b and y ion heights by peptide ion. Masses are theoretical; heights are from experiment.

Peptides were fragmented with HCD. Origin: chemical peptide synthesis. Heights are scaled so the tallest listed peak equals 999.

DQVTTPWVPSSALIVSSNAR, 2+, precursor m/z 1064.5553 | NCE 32
175.1190/70 "y1" | 244.0928/490 "b2" | 343.1612/250 "b3" |
360.1990/20 "y3" | 444.2089/30 "b4" | 534.2631/80 "y5" |
545.2566/20 "b5" | 601.3304/20 "y12^2+" | 633.3315/80 "y6" |
650.8646/30 "y13^2+" | 828.3887/20 "b7" | 927.4570/30 "b8" |
930.5367/20 "y9" | 1024.5098/60 "b9" | 1104.6007/20 "y11" |
1201.6536/999 "y12" | 1300.7219/100 "y13" | 1583.8540/270 "y15"

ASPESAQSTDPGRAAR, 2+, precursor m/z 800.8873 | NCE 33
175.1190/71 "y1" | 246.1561/10 "y2" | 317.1932/20 "y3" |
385.1718/20 "b4" | 472.2038/20 "b5" | 543.2409/41 "b6" |
565.2891/10 "y11^2+" | 608.8051/71 "y12^2+" | 627.3685/999 "y6" |
671.2995/51 "b7" | 713.8315/20 "b15^2+" | 721.8528/122 "y14^2+" |
758.3315/20 "b8" | 859.3792/20 "b9" | 974.4061/194 "b10" |
1426.6558/20 "b15"

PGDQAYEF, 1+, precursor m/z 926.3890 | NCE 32
155.0815/80 "b2" | 270.1085/999 "b3" | 398.1670/929 "b4" |
458.1922/50 "y3" | 469.2041/899 "b5" | 632.2675/340 "b6" |
761.3101/250 "b7"

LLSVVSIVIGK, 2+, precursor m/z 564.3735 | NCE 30
147.1128/50 "y1" | 204.1343/100 "y2" | 227.1754/440 "b2" |
314.2074/120 "b3" | 317.2183/120 "y3" | 413.2758/20 "b4" |
416.2867/100 "y4" | 512.3442/20 "b5" | 529.3708/40 "y5" |
616.4028/240 "y6" | 715.4713/360 "y7" | 814.5397/110 "y8" |
901.5717/999 "y9" | 1014.6558/70 "y10"

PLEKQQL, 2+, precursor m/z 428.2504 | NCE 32
132.1019/415 "y1" | 211.1441/954 "b2" | 260.1605/191 "y2" |
298.6738/146 "b5^2+" | 340.1867/808 "b3" | 362.7030/112 "b6^2+" |
388.2191/326 "y3" | 468.2816/281 "b4" | 516.3140/831 "y4" |
596.3402/640 "b5" | 645.3566/999 "y5" | 724.3988/180 "b6" |
758.4407/864 "y6"

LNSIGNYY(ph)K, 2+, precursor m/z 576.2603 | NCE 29
147.1128/40 "y1" | 228.1343/330 "b2" | 315.1663/200 "b3" |
390.1425/170 "y2" | 419.1808/20 "y6^2+" | 462.6968/20 "y7^2+" |
519.7183/20 "y8^2+" | 553.2058/130 "y3" | 667.2487/90 "y4" |
724.2702/999 "y5" | 837.3542/280 "y6" | 924.3863/699 "y7" |
1038.4292/210 "y8"

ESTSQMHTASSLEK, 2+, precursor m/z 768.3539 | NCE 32
147.1128/589 "y1" | 217.0819/100 "b2" | 276.1554/370 "y2" |
389.2395/130 "y3" | 476.2715/180 "y4" | 533.2202/90 "b5" |
563.3035/260 "y5" | 566.2768/70 "y10^2+" | 609.7928/490 "y11^2+" |
634.3406/440 "y6" | 660.3167/340 "y12^2+" | 703.8326/310 "y13^2+" |
735.3883/759 "y7" | 801.3196/190 "b7" | 872.4472/999 "y8" |
902.3672/120 "b8" | 973.4044/120 "b9" | 1003.4877/759 "y9" |
1060.4364/130 "b10" | 1131.5463/160 "y10" | 1147.4684/90 "b11" |
1218.5784/310 "y11" | 1260.5525/170 "b12" | 1319.6260/70 "y12" |
1389.5951/260 "b13"

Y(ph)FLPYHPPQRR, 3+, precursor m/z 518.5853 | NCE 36
175.1190/130 "y1" | 327.1957/150 "y5^2+" | 391.1053/110 "b2" |
395.7252/140 "y6^2+" | 477.2568/80 "y7^2+" | 525.7832/999 "y8^2+" |
556.3314/30 "y4" | 582.3253/220 "y9^2+" | 653.3842/220 "y5" |
655.8594/50 "y10^2+" | 790.4431/10 "y6"

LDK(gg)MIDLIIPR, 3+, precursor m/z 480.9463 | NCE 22
175.1190/20 "y1" | 193.1315/40 "y3^2+" | 229.1183/120 "b2" |
249.6736/100 "y4^2+" | 272.1717/340 "y2" | 301.6520/10 "b4^2+" |
306.2156/120 "y5^2+" | 358.1940/20 "b5^2+" | 363.7291/30 "y6^2+" |
385.2558/999 "y3" | 415.7075/190 "b6^2+" | 471.2562/30 "b3" |
472.2495/150 "b7^2+" | 498.3398/949 "y4" | 528.7916/50 "b8^2+" |
602.2966/240 "b4" | 606.8603/60 "y9^2+" | 611.4239/220 "y5" |
664.3738/50 "y10^2+" | 715.3807/160 "b5" | 726.4509/290 "y6" |
830.4077/529 "b6" | 839.5349/20 "y7" | 943.4917/470 "b7" |
1056.5758/90 "b8"

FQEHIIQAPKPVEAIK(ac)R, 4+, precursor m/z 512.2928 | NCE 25
175.1190/30 "y1" | 229.6579/110 "y3^2+" | 253.1571/70 "y6^3+" |
265.1765/170 "y4^2+" | 276.1343/170 "b2" | 328.1635/130 "b5^2+" |
345.2245/420 "y2" | 384.7056/160 "b6^2+" | 426.9225/20 "y11^3+" |
427.7584/240 "y7^2+" | 430.5715/110 "b11^3+" | 448.7349/260 "b7^2+" |
458.3085/380 "y3" | 463.5944/30 "b12^3+" | 464.6172/80 "y12^3+" |
484.2534/220 "b8^2+" | 491.8058/40 "y8^2+" | 506.6086/350 "b13^3+" |
529.3456/579 "y4" | 540.3322/569 "y9^2+" | 542.2358/250 "b4" |
547.9982/140 "y14^3+" | 575.8508/549 "y10^2+" | 591.0123/829 "y15^3+" |
633.6985/350 "y16^3+" | 639.8801/999 "y11^2+" | 655.3198/410 "b5" |
658.3882/310 "y5" | 694.8879/220 "b12^2+" | 696.4221/290 "y12^2+" |
752.9641/80 "y13^2+" | 757.4567/30 "y6" | 759.4092/410 "b13^2+" |
768.4039/240 "b6" | 794.9277/320 "b14^2+" | 854.5094/310 "y7" |
896.4625/150 "b7" | 967.4996/160 "b8"

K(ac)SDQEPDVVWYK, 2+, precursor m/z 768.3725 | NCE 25
147.1128/80 "y1" | 258.1448/290 "b2" | 310.1761/240 "y2" |
373.1718/190 "b3" | 496.2554/420 "y3" | 501.2303/180 "b4" |
595.3239/220 "y4" | 613.7880/10 "b10^2+" | 630.2729/420 "b5" |
694.3923/80 "y5" | 809.4192/30 "y6" | 842.3527/40 "b7" |
906.4720/999 "y7" | 941.4211/100 "b8" | 1035.5145/300 "y8" |
1040.4895/200 "b9" | 1163.5731/110 "y9" | 1226.5688/100 "b10" |
1278.6001/370 "y10" | 1365.6321/190 "y11"